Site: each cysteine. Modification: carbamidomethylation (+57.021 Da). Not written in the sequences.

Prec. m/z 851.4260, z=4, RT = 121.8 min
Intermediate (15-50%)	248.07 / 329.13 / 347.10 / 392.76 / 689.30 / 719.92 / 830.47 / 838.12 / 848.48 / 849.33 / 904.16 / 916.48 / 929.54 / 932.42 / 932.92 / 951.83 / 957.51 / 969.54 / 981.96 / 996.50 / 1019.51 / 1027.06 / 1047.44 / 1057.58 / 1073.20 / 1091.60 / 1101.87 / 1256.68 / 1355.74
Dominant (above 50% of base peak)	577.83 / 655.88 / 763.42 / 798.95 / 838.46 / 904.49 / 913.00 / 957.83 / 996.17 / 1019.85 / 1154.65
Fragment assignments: 392.76 = y7^2+; 655.88 = y12^2+; 719.92 = y13^2+; 763.42 = y14^2+; 798.95 = y15^2+; 848.48 = y16^2+; 913.00 = y17^2+; 969.54 = y18^2+; 1027.06 = y19^2+; 1256.68 = y23^2+; 838.12 = y23^3+; 1355.74 = y25^2+; 904.16 = y25^3+; 957.51 = y26^3+; 1019.51 = y28^3+; 1101.87 = y30^3+; 904.49 = y17-17^2+; 329.13 = b3-18; 248.07 = SC internal; 347.10 = CAD internal; 838.46 = y23^3+ isotope; 1019.85 = y28^3+ isotope
Top candidate: VSCADCPTPYAKDLEVASQPQVSDVLAVARR
Match probability: 90%
Modified residues: only the fixed ones | Theoretical neutral mass: 3401.6708 Da | Matched intensity: 60% | Backbone bonds with an ion: 14 of 30 | Protein's organism: Trypanosoma cruzi | Residues whose order the peaks leave open: S2-C3, A4-D5, P7-T8, P9-K12, P20-D24, V25-R31

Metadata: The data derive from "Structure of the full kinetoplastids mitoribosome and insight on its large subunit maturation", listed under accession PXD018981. The study covers Leishmania tarentolae and Trypanosoma cruzi cruzi. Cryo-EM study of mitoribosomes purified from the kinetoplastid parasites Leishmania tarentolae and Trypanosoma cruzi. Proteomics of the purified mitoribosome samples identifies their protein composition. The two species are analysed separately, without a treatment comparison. Cleaved with trypsin. Which instrument? Q Exactive.